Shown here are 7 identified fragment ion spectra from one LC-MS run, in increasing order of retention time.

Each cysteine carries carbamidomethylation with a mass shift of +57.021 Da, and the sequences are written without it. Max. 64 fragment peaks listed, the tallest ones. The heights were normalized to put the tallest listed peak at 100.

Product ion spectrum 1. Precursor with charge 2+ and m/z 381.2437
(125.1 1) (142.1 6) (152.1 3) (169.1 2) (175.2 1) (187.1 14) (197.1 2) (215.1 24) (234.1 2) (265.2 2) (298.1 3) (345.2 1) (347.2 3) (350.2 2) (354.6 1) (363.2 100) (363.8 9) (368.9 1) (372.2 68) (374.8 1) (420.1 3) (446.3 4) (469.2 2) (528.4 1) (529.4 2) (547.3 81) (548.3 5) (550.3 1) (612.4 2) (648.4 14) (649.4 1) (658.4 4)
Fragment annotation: 234.1 (y2 +SK), 347.2 (y3 +L), 446.3 (y4 +V), 547.3 (y5 +T), 648.4 (y6 +T), 215.1 (b2 +LT), 528.4 (b5 +TVL), 529.4 (y5-H2O), 298.1 (b3-H2O), 187.1 (a2), 372.2 (p-H2O^2), 548.3 (y5 isotope), 649.4 (y6 isotope)
Leading candidate: LTTVLSK 99%

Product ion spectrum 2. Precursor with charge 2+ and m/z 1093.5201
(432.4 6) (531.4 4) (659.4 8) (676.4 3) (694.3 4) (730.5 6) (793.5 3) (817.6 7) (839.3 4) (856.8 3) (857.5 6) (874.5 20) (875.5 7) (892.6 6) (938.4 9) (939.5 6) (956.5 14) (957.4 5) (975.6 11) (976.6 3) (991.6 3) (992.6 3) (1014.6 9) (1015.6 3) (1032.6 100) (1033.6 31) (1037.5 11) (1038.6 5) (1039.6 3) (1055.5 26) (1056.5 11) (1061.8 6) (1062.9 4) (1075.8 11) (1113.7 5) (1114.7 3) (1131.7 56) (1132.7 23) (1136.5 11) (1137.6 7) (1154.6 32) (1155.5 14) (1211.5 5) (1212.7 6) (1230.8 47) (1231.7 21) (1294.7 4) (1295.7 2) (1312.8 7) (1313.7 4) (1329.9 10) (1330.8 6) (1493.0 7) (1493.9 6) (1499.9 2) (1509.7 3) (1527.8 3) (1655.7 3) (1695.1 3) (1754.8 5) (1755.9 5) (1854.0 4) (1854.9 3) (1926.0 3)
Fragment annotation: 432.4 (y4), 531.4 (y5 +V), 659.4 (y7 +GA), 730.5 (y8 +A), 817.6 (y9 +S), 874.5 (y10 +G), 975.6 (y11 +T), 1032.6 (y12 +G), 1131.7 (y13 +V), 1230.8 (y14 +V), 1329.9 (y15 +V), 1493.0 (y16 +Y), 1695.1 (y18 +SD), 694.3 (b6), 956.5 (b8 +YV), 1055.5 (b9 +V), 1154.6 (b10 +V), 1211.5 (b11 +G), 1527.8 (b15), 1655.7 (b17 +GA), 1754.8 (b18 +V), 1854.0 (b19 +V), 1014.6 (y12-H2O), 1113.7 (y13-H2O), 1212.7 (y14-H2O), 676.4 (b6-H2O), 839.3 (b7-H2O), 938.4 (b8-H2O), 1037.5 (b9-H2O), 1136.5 (b10-H2O), 1294.7 (b12-H2O), 1509.7 (b15-H2O), 875.5 (y10 isotope), 957.4 (b8 isotope), 976.6 (y11 isotope), 1033.6 (y12 isotope), 1056.5 (b9 isotope), 1132.7 (y13 isotope), 1155.5 (b10 isotope), 1231.7 (y14 isotope), 1330.8 (y15 isotope), 1493.9 (y16 isotope), 1755.9 (b18 isotope), 1854.9 (b19 isotope)
Leading candidate: M[+15.9949]DTQSDYVVVGTGSAGAVVASR 99%

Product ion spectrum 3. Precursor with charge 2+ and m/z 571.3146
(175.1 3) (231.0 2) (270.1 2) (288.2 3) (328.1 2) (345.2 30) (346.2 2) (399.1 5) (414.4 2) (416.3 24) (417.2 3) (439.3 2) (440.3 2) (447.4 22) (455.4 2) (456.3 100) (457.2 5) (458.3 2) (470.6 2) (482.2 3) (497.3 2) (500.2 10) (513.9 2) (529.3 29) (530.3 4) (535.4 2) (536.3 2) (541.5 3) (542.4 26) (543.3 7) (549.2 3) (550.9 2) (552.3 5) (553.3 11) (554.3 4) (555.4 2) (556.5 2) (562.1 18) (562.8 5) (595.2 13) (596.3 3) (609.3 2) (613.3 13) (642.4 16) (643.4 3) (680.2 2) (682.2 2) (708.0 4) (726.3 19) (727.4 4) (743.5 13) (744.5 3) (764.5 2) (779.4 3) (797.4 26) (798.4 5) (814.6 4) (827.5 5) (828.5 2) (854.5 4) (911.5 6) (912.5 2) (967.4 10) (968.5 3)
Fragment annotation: 175.1 (y1 +R), 288.2 (y2 +I), 345.2 (y3 +G), 416.3 (y4 +A), 529.3 (y5 +I), 642.4 (y6 +L), 743.5 (y7 +T), 814.6 (y8 +A), 911.5 (y9 +P), 456.3 (y9^2), 513.9 (y10^2 +D), 231.0 (b2 +DD), 399.1 (b4 +PA), 500.2 (b5 +T), 613.3 (b6 +L), 726.3 (b7 +I), 797.4 (b8 +A), 854.5 (b9 +G), 967.4 (b10 +I), 270.1 (y2-H2O), 447.4 (y9-H2O^2), 482.2 (b5-H2O), 595.2 (b6-H2O), 779.4 (b8-H2O), 562.1 (p-H2O^2), 417.2 (y4 isotope), 530.3 (y5 isotope), 596.3 (b6-H2O isotope), 643.4 (y6 isotope), 727.4 (b7 isotope), 744.5 (y7 isotope), 798.4 (b8 isotope), 912.5 (y9 isotope), 968.5 (b10 isotope)
Leading candidate: DDPATLIAGIR 99%

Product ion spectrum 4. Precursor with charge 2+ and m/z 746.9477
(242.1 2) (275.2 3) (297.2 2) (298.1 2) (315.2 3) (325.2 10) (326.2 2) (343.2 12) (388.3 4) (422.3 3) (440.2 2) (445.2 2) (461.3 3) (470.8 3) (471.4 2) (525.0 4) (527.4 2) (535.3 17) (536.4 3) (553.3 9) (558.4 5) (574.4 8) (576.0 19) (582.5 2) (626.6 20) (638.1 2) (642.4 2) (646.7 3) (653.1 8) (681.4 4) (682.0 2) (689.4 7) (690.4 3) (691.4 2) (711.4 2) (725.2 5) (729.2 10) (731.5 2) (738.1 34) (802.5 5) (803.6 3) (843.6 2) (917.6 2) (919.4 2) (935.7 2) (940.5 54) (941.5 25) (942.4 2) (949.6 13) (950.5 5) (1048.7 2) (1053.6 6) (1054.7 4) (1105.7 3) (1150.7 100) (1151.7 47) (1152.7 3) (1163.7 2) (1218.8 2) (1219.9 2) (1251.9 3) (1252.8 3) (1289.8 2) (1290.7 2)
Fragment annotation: 275.2 (y3 +AGK), 388.3 (y4 +I), 558.4 (y6 +GI), 940.5 (y9 +PVW), 470.8 (y9^2), 1053.6 (y10 +L), 527.4 (y10^2), 1150.7 (y11 +P), 576.0 (y11^2), 1251.9 (y12 +T), 626.6 (y12^2), 242.1 (b3 +LGA), 343.2 (b4 +T), 553.3 (b6 +PL), 935.7 (b9 +PVW), 1105.7 (b11 +GI), 1289.8 (b13 +IA), 653.1 (y13-H2O^2), 681.4 (y14-H2O^2), 325.2 (b4-H2O), 535.3 (b6-H2O), 731.5 (b8-H2O), 315.2 (a4), 738.1 (p-H2O^2), 536.4 (b6-H2O isotope), 941.5 (y9 isotope), 1054.7 (y10 isotope), 1151.7 (y11 isotope), 1252.8 (y12 isotope), 1290.7 (b13 isotope)
Leading candidate: LGATPLPVWGIIAGK 98%

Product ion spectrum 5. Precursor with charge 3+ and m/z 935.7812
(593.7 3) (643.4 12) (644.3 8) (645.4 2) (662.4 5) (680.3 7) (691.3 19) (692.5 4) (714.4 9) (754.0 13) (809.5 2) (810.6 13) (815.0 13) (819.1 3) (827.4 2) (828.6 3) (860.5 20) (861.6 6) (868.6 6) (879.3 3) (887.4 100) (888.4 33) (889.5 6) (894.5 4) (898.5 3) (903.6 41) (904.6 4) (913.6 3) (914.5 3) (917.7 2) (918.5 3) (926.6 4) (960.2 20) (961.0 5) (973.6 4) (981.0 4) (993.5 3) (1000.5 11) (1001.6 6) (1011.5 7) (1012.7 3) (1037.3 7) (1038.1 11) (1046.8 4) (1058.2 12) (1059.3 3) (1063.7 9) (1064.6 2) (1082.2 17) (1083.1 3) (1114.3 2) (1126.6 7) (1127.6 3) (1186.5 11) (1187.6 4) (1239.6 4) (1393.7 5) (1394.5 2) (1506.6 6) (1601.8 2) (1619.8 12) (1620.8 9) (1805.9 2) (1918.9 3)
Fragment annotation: 691.3 (y6), 887.4 (y8 +PV), 1000.5 (y9 +L), 1186.5 (y10 +W), 1063.7 (y19^2), 1114.3 (y20^2 +T), 680.3 (b7), 1393.7 (b14), 1506.6 (b15 +L), 754.0 (b15^2), 1619.8 (b16 +I), 810.6 (b16^2), 1805.9 (b17 +W), 903.6 (b17^2), 1918.9 (b18 +L), 960.2 (b18^2), 1058.2 (b20^2 +PV), 662.4 (b7-H2O), 1601.8 (b16-H2O), 894.5 (b17-H2O^2), 692.5 (y6 isotope), 888.4 (y8 isotope), 1001.6 (y9 isotope), 1394.5 (b14 isotope), 1620.8 (b16 isotope)
Leading candidate: STGGEFTPGSEVDELIWLPVPDAM[+15.9949]NK 90%

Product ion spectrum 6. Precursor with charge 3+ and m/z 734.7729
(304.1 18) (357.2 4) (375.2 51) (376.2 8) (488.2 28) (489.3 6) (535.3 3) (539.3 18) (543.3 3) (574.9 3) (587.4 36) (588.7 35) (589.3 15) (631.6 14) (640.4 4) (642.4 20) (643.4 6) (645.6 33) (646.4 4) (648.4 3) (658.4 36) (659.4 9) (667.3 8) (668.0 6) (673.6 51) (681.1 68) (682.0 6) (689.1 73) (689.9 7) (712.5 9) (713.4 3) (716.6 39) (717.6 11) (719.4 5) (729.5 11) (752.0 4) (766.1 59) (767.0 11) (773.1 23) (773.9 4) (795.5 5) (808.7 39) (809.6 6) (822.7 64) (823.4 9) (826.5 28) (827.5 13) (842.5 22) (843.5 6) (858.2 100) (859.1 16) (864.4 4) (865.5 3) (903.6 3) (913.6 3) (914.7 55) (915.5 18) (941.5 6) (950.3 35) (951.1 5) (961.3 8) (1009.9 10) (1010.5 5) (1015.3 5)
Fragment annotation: 304.1 (y2 +ER), 375.2 (y3 +A), 488.2 (y4 +L), 587.4 (y5 +V), 658.4 (y6 +A), 729.5 (y7 +A), 842.5 (y8 +L), 941.5 (y9 +V), 689.1 (y13^2), 961.3 (y19^2), 1009.9 (y20^2 +P), 826.5 (b9), 574.9 (b12^2 +PPQ), 681.1 (b14^2 +LV), 773.1 (b16^2 +LA), 808.7 (b17^2 +A), 858.2 (b18^2 +V), 914.7 (b19^2 +L), 950.3 (b20^2 +A), 357.2 (y3-H2O), 712.5 (y7-NH3), 642.4 (a7), 631.6 (b13^2 or y12-H2O^2), 376.2 (y3 isotope), 489.3 (y4 isotope), 659.4 (y6 isotope), 713.4 (y7-NH3 isotope), 827.5 (b9 isotope), 843.5 (y8 isotope)
Leading candidate: IAPPPPPGVPPQLVLAAVLAER 99%

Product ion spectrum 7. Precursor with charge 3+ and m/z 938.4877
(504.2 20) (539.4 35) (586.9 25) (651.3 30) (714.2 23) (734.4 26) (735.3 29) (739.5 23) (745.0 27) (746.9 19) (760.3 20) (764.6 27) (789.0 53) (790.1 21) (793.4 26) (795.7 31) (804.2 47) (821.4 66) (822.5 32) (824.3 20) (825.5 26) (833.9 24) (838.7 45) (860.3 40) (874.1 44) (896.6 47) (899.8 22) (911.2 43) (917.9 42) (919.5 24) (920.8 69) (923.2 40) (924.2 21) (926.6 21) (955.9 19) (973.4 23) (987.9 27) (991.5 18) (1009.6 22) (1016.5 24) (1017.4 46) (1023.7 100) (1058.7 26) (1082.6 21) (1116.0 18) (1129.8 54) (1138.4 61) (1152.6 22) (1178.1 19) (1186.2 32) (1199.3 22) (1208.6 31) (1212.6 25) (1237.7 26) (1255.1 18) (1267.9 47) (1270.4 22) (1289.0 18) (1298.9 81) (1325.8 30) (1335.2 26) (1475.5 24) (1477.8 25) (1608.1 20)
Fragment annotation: 504.2 (y5), 651.3 (y6 +F), 764.6 (y7 +L), 821.4 (y8 +G), 1009.6 (y10 +ST), 1237.7 (y12 +VE), 825.5 (y16^2), 539.4 (b6), 1477.8 (b15), 739.5 (b15^2), 789.0 (b16^2 +V), 838.7 (b17^2 +V), 1298.9 (b26^2), 991.5 (y10-H2O), 1016.5 (b21-H2O^2), 1138.4 (y11 or y22^2)
Leading candidate: EGPAALPWGDLGVDVVVESTGLFTNAAK 90%

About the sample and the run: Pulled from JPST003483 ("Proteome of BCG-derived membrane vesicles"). Sample organism: Mycobacterium tuberculosis variant bovis BCG. For digestion, trypsin was used. Measured on LTQ Orbitrap Velos Pro. Fragment tolerance: 0.5 m/z.